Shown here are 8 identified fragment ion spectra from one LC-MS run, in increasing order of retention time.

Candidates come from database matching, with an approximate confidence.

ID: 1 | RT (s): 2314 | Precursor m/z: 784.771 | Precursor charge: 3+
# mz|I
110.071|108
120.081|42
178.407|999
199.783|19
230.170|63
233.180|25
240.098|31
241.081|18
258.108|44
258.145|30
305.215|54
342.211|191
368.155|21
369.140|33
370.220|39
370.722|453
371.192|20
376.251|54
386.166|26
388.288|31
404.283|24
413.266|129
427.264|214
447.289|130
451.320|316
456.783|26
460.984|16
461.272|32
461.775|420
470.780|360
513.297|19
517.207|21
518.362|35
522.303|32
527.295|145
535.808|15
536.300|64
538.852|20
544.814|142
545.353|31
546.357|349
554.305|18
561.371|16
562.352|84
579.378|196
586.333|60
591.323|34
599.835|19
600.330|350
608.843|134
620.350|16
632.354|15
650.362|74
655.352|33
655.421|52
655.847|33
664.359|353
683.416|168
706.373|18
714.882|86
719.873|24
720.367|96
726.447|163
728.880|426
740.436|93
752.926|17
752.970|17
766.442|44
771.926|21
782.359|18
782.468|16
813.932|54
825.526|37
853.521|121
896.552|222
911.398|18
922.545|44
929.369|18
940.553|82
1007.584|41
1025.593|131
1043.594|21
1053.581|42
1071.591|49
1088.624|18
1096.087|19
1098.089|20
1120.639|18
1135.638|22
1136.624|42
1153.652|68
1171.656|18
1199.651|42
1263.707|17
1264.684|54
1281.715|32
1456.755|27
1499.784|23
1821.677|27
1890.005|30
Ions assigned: y1 at 451.320, y2 at 579.378, y3 at 726.447, y5 at 896.552, y6 at 1025.593, y6 2+ at 513.297, y7 at 1153.652, y8 at 1281.715, y10 at 1499.784, b1 at 376.251, b2 at 447.289, b3 at 546.357, b4 at 683.416, b4 2+ at 342.211, b5 at 740.436, b5 2+ at 370.722, b6 at 853.521, b6 2+ at 427.264, b7 at 940.553, b7 2+ at 470.780, b8 at 1071.591, b8 2+ at 536.300, b9 at 1199.651, b9 2+ at 600.330, b10 2+ at 664.359, b11 at 1456.755, b11 2+ at 728.880, b13 2+ at 813.932, y2-H2O at 561.371, y2-NH3 at 562.352, y4-NH3 at 766.442, y6-H2O at 1007.584, y7-H2O at 1135.638, y7-NH3 at 1136.624, y8-H2O at 1263.707, y8-NH3 at 1264.684, y8-H2O 2+ at 632.354, b7-H2O at 922.545, b7-H2O 2+ at 461.775, b8-H2O at 1053.581, b8-H2O 2+ at 527.295, b9-H2O 2+ at 591.323, b10-H2O 2+ at 655.352, b10-NH3 2+ at 655.847, b11-H2O 2+ at 719.873, b11-NH3 2+ at 720.367, a3 at 518.362, a4 at 655.421, a6 at 825.526, a8 at 1043.594, a9 at 1171.656, internal-QE-H2O at 240.098, internal-QE at 258.108, internal-GLS at 258.145, internal-QQE-H2O at 368.155, internal-QEI at 371.192, internal-QQE at 386.166, internal-MQQE at 517.207, imm. H at 110.071, imm. F at 120.081, whole tag at 305.215
Best hit: (tmtpro)-AAVHGLSMQQEIGFQK(tmtpro) 99%
Mods: a TMTpro tag on the N-terminus and a TMTpro tag on K16 | Theoretical neutral mass: 2351.2917 Da | Intensity explained: 73% | Cleavages seen: 14 of 15 | Protein match: DNA polymerase epsilon catalytic subunit A (POLE, Q07864)

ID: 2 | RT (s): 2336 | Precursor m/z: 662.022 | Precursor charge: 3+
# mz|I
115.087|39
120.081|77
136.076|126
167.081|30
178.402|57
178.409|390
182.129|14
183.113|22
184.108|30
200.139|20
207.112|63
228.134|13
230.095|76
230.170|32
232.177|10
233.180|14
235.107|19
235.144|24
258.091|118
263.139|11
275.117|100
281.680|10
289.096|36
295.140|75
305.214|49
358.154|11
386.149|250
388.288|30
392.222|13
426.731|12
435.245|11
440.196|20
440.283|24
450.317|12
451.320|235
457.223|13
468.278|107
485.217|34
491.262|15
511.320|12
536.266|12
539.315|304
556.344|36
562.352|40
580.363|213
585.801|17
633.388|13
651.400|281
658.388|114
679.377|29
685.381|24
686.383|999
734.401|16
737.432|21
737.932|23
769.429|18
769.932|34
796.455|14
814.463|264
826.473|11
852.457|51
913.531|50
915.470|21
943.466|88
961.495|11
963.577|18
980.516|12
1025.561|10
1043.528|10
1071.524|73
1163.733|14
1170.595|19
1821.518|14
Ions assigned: y1 at 451.320, y2 at 580.363, y3 at 651.400, y4 at 814.463, y5 at 913.531, b1 at 468.278, b2 at 539.315, b3 at 686.383, b5 at 943.466, b6 at 1071.524, b7 at 1170.595, y2-H2O at 562.352, y2-H2O 2+ at 281.680, y3-H2O at 633.388, y4-H2O at 796.455, a1 at 440.283, a2 at 511.320, a3 at 658.388, a5 at 915.470, a6 at 1043.528, internal-QV-CO at 200.139, internal-YA-CO at 207.112, internal-QV at 228.134, internal-PC(cam)-CO at 230.095, internal-YA at 235.107, internal-VY-CO at 235.144, internal-PC(cam) at 258.091, internal-VY at 263.139, internal-C(cam)Q at 289.096, internal-PC(cam)Q at 386.149, internal-PC(cam)QV at 485.217, imm. F at 120.081, imm. Y at 136.076, whole tag at 305.214
Best hit: (tmtpro)-YAFPC(cam)QVYAEK(tmtpro) 99%
Mods: a TMTpro tag on the N-terminus, carbamidomethylation on C5 and a TMTpro tag on K11 | Theoretical neutral mass: 1983.0421 Da | Intensity explained: 74% | Cleavages seen: 9 of 10 | Protein match: Transmembrane protein 184A (TMEM184A, Q6ZMB5)

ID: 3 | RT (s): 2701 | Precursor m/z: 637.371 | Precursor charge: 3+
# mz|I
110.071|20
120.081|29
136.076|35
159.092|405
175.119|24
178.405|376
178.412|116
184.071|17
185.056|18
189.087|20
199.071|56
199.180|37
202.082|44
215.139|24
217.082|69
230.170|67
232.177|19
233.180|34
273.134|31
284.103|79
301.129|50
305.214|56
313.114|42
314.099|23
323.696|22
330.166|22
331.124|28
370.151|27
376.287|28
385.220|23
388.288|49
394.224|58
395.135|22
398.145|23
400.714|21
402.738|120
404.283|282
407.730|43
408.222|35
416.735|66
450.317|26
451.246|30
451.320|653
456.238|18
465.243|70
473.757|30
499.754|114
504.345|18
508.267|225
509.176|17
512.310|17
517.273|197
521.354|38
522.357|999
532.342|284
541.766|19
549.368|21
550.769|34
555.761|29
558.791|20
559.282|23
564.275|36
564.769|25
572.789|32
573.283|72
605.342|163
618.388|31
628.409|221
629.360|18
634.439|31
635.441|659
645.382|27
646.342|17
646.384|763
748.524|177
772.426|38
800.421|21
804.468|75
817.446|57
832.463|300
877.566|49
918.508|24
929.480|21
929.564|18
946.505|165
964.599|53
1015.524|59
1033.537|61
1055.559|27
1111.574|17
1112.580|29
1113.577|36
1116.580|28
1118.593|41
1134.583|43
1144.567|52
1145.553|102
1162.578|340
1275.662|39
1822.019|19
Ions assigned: y1 at 451.320, y2 at 522.357, y3 at 635.441, y4 at 748.524, y5 at 877.566, y6 at 964.599, b1 at 404.283, b2 at 532.342, b3 at 646.384, b4 at 832.463, b5 at 946.505, b6 at 1033.537, b7 at 1162.578, b8 at 1275.662, b3-NH3 at 629.360, b5-NH3 at 929.480, b6-H2O at 1015.524, b7-H2O at 1144.567, b7-NH3 at 1145.553, a1 at 376.287, a2 at 504.345, a3 at 618.388, a4 at 804.468, a5 at 918.508, a7 at 1134.583, internal-NS-H2O at 184.071, internal-SE-CO at 189.087, internal-SE-H2O at 199.071, internal-NS at 202.082, internal-SE at 217.082, internal-NW-CO at 273.134, internal-NW at 301.129, internal-NSE-H2O at 313.114, internal-SEI at 330.166, internal-NSE at 331.124, imm. W at 159.092, whole tag at 305.214
Best hit: (tmtpro)-VQNWNSEILAK(tmtpro) 99%
Mods: a TMTpro tag on the N-terminus and a TMTpro tag on K11 | Theoretical neutral mass: 1909.0918 Da | Intensity explained: 65% | Cleavages seen: 10 of 10 | Protein match: G-protein-signaling modulator 2 (GPSM2, P81274)

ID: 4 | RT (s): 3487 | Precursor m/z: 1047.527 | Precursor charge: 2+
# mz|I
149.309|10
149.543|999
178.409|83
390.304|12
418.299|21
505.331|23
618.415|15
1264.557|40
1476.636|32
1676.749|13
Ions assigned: y11 at 1264.557, y13 at 1476.636, y15 at 1676.749, b1 at 418.299, b2 at 505.331, b3 at 618.415, a1 at 390.304
Best hit: (tmtpro)-ISLPDGGSC(cam)LC(cam)TAWPR 90%
Mods: a TMTpro tag on the N-terminus, carbamidomethylation on C9 and carbamidomethylation on C11 | Theoretical neutral mass: 2093.0359 Da | Intensity explained: 13% | Cleavages seen: 4 of 15 | Protein match: ATPase family gene 2 protein homolog B (AFG2B, Q9BVQ7)

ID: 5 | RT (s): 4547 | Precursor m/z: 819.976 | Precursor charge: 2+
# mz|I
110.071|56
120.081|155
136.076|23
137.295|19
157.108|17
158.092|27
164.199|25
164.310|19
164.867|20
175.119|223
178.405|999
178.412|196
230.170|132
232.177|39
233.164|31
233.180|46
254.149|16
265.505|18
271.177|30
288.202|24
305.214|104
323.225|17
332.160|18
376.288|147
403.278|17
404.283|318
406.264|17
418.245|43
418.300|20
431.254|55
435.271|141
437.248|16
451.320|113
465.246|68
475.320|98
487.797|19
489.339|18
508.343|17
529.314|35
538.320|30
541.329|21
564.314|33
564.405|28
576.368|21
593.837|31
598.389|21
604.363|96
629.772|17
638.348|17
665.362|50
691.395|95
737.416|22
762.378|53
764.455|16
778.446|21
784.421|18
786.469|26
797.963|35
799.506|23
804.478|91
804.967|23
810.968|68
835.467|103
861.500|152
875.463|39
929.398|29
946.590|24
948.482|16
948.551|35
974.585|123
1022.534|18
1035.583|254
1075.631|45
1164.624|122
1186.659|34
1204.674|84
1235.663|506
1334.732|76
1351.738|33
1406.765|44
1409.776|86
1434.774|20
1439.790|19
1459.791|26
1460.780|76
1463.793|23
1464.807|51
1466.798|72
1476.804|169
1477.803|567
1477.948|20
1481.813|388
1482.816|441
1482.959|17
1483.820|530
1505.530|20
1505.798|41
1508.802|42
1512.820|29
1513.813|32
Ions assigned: y1 at 175.119, y2 at 288.202, y3 at 435.271, y4 at 564.314, y5 at 665.362, y6 at 778.446, y7 at 835.467, y8 at 948.551, y9 at 1035.583, y10 at 1164.624, y11 at 1235.663, b1 at 404.283, b2 at 475.320, b3 at 604.363, b4 at 691.395, b5 at 804.478, b6 at 861.500, b7 at 974.585, b8 at 1075.631, b9 at 1204.674, b10 at 1351.738, y1-H2O at 157.108, y1-NH3 at 158.092, y2-NH3 at 271.177, b5-H2O at 786.469, b9-H2O at 1186.659, a1 at 376.288, a3 at 576.368, a7 at 946.590, prec-H2O 2+ at 810.968, imm. F at 120.081, whole tag at 305.214
Best hit: (tmtpro)-VAESLGITEFLR 99%
Mods: a TMTpro tag on the N-terminus | Theoretical neutral mass: 1637.9313 Da | Intensity explained: 38% | Cleavages seen: 11 of 11 | Protein match: Zinc finger protein 839 (ZNF839, A8K0R7)

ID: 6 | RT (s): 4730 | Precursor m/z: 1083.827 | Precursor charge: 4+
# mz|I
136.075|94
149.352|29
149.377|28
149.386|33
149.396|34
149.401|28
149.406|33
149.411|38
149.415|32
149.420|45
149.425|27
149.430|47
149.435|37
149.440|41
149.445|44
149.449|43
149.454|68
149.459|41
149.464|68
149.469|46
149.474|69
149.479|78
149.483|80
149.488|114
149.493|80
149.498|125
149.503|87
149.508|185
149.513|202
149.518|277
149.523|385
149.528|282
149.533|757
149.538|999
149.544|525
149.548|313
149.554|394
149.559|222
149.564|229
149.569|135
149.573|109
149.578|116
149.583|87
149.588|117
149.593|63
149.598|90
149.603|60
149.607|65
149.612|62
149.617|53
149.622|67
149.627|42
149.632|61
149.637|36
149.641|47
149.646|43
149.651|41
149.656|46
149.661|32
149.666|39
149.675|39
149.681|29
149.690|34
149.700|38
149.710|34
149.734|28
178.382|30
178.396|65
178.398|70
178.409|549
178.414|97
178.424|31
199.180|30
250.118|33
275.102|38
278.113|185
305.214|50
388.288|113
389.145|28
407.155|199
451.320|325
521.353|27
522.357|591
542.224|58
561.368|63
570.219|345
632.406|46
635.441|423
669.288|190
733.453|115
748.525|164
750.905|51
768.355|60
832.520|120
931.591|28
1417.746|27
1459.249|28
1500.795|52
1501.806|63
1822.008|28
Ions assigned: y1 at 451.320, y2 at 522.357, y3 at 635.441, y4 at 748.525, b3 at 407.155, b4 at 570.219, b5 at 669.288, b6 at 768.355, b10 at 1500.795, b10 2+ at 750.905, b2-H2O at 275.102, b3-H2O at 389.145, a4 at 542.224, internal-AQK(tmtpro) at 632.406, internal-TAQK(tmtpro) at 733.453, imm. Y at 136.075, whole tag at 305.214, b10 isotope at 1501.806
Best hit: (ac)-SYNYVVTAQK(tmtpro)PTAVNGC(cam)VTGHFTSAEDLNLLIAK(tmtpro) 90%
Mods: acetylation on the N-terminus, a TMTpro tag on K10, carbamidomethylation on C17 and a TMTpro tag on K34 | Theoretical neutral mass: 4331.2757 Da | Intensity explained: 24% | Cleavages seen: 9 of 33 | Protein match: DNA damage-binding protein 1 (DDB1, Q16531)

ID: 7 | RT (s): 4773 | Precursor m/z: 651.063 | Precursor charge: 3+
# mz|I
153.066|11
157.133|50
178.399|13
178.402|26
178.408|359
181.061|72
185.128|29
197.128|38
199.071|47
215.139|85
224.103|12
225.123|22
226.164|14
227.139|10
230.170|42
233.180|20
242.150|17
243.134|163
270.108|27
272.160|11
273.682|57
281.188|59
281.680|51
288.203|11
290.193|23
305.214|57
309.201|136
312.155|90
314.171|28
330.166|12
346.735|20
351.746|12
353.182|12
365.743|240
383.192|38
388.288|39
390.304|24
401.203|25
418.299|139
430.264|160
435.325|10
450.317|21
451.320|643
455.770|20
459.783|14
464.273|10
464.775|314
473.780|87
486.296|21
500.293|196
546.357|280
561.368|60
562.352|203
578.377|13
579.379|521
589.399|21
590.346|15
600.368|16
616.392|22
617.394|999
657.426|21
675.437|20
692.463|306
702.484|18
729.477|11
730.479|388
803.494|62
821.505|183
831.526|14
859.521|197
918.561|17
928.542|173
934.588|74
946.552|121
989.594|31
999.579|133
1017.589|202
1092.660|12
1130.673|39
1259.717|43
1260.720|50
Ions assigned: y1 at 451.320, y1 2+ at 226.164, y2 at 579.379, y2 2+ at 290.193, y3 at 692.463, y3 2+ at 346.735, y4 at 821.505, y5 at 934.588, y7 at 1092.660, b1 at 418.299, b2 at 546.357, b3 at 617.394, b4 at 730.479, b5 at 859.521, b6 at 946.552, b7 at 1017.589, b8 at 1130.673, b9 at 1259.717, y2-H2O at 561.368, y2-NH3 at 562.352, y2-NH3 2+ at 281.680, y3-NH3 at 675.437, y4-H2O at 803.494, b3-NH3 at 600.368, b6-H2O at 928.542, b7-H2O at 999.579, a1 at 390.304, a3 at 589.399, a4 at 702.484, a5 at 831.526, a6 at 918.561, a7 at 989.594, internal-AL-CO at 157.133, internal-AL at 185.128, internal-LE-CO at 215.139, internal-LE-H2O at 225.123, internal-LQ at 242.150, internal-LE at 243.134, internal-SAL at 272.160, internal-LES-H2O at 312.155, internal-ALE at 314.171, internal-LES at 330.166, internal-ALES at 401.203, whole tag at 305.214, b9 isotope at 1260.720
Best hit: (tmtpro)-IQALESALELQK(tmtpro) 99%
Mods: a TMTpro tag on the N-terminus and a TMTpro tag on K12 | Theoretical neutral mass: 1950.1647 Da | Intensity explained: 72% | Cleavages seen: 11 of 11 | Protein match: Protein FAM184B (FAM184B, Q9ULE4)

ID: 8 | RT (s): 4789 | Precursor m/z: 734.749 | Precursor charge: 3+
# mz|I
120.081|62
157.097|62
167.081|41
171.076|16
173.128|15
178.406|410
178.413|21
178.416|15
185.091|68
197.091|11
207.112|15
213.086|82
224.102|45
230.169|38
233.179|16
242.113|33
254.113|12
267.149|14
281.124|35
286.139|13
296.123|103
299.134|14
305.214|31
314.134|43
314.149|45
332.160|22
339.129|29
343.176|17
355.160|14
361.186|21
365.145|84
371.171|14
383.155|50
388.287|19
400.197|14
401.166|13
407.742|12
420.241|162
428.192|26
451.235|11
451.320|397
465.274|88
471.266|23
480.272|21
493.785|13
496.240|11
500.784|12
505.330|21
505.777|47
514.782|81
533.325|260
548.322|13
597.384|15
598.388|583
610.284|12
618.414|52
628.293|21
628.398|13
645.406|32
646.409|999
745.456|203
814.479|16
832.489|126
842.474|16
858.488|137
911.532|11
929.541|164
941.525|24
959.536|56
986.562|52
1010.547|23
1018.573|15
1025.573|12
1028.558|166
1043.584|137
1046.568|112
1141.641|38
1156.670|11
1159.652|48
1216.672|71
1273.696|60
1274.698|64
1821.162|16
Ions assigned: y1 at 451.320, y2 at 598.388, y3 at 745.456, y4 at 832.489, y5 at 929.541, y5 2+ at 465.274, y6 at 986.562, y6 2+ at 493.785, y7 at 1043.584, y8 at 1156.670, b1 at 420.241, b2 at 533.325, b3 at 646.409, b5 at 858.488, b6 at 959.536, b7 at 1046.568, b8 at 1159.652, b9 at 1216.672, b10 at 1273.696, y4-H2O at 814.479, y4-H2O 2+ at 407.742, y5-H2O at 911.532, y7-H2O at 1025.573, b3-H2O at 628.398, b6-H2O at 941.525, b7-H2O at 1028.558, b8-H2O at 1141.641, a2 at 505.330, a3 at 618.414, a7 at 1018.573, internal-PS-CO at 157.097, internal-PS-H2O at 167.081, internal-PS at 185.091, internal-PD at 213.086, internal-GPS-H2O at 224.102, internal-GPS at 242.113, internal-PDT-H2O at 296.123, internal-GGPS at 299.134, internal-PDT at 314.134, internal-PSF-H2O at 314.149, internal-PSF at 332.160, internal-PDTS at 401.166, imm. F at 120.081, whole tag at 305.214, b10 isotope at 1274.698
Best hit: (tmtpro)-DILPDTSLGGPSFFK(tmtpro) 99%
Mods: a TMTpro tag on the N-terminus and a TMTpro tag on K15 | Theoretical neutral mass: 2201.2229 Da | Intensity explained: 79% | Cleavages seen: 13 of 14 | Protein match: Pleckstrin homology domain-containing family M member 1 (PLEKHM1, Q9Y4G2)

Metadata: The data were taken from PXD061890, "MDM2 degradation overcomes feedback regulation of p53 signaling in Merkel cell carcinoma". The sample under study is from Homo sapiens. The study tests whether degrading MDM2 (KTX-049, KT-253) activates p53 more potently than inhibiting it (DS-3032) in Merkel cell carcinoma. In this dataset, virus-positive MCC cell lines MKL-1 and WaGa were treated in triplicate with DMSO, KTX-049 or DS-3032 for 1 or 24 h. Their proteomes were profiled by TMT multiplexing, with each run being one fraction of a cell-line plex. Cleaved with trypsin. Mass spectrometer: Orbitrap Fusion Lumos. Fragmentation method: HCD.